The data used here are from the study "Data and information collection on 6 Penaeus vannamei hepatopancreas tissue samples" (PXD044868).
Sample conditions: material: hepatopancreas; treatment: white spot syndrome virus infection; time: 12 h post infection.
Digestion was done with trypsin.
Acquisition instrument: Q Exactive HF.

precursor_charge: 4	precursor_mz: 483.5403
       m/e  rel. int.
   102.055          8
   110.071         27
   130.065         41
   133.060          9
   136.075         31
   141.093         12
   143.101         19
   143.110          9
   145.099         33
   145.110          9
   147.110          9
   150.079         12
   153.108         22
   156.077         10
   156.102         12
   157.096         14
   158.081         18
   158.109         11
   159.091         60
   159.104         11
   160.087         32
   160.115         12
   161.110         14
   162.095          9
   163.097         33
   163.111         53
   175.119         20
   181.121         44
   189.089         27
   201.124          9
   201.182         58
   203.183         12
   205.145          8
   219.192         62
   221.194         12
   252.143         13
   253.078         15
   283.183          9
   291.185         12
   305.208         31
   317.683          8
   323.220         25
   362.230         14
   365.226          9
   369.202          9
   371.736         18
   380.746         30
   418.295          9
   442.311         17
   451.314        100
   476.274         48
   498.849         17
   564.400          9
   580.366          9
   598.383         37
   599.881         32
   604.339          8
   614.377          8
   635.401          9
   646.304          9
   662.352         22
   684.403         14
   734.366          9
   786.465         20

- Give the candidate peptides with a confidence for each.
  (itraq8)-GNWASDLK(itraq8)K(itraq8)
Probability: 99%
Alternatives: -

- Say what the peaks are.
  {"W immonium": 159.09, "tag ion": 305.21, "b1": 362.23, "y2++": 442.31, "y1": 451.31, "b2": 476.27, "y3++": 498.85, "y5++": 599.88, "y6++": 635.40, "b3": 662.35}

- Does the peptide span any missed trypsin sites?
  1; cleavage was missed after K8.

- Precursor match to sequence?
  The theoretical value, m/z 483.5424, yields a relative error of -4.3 ppm.

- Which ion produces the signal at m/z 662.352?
  m/z: 662.352 | Ion: b3 | Description: the first 3 residues (GNW), charge 1+